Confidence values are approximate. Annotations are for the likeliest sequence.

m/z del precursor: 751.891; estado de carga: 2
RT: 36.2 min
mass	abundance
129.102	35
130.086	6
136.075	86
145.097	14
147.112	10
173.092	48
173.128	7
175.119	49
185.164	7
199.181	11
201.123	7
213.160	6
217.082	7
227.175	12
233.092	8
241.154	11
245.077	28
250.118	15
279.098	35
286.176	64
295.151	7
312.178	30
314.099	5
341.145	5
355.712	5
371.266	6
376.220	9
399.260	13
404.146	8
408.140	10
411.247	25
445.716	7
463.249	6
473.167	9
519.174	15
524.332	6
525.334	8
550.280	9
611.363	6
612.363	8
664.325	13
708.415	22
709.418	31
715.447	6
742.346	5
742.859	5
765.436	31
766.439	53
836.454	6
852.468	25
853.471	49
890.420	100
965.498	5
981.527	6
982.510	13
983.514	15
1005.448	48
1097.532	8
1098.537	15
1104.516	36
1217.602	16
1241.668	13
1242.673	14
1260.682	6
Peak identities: 147.11 is y1; 376.22 is y4; 463.25 is y5; 550.28 is y6; 664.33 is y7; 890.42 is y9; 445.72 is y9^2+; 1005.45 is y10; 1104.52 is y11; 1217.60 is y12; 173.09 is b2; 286.18 is b3; 399.26 is b4; 129.10 is y1-18; 130.09 is y1-17; 201.12 is y2-17; 145.10 is a2; 371.27 is a4; 341.15 is internal PEN
Suggested sequence: TALLVDPENSSSAAK
Confidence: very high
Modified residues: none; Chemical formula: C63H107N17O25; Intensity explained: 38%; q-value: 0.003; Precursor neutral mass: 1501.767 Da; Cleavage: one end was not made by the enzyme; Order not fixed by the main ion series: T1-A2, P7-E8, S12-A14

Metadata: Proteins were subjected to digestion with trypsin. Instrument for these spectra: Orbitrap Fusion Lumos.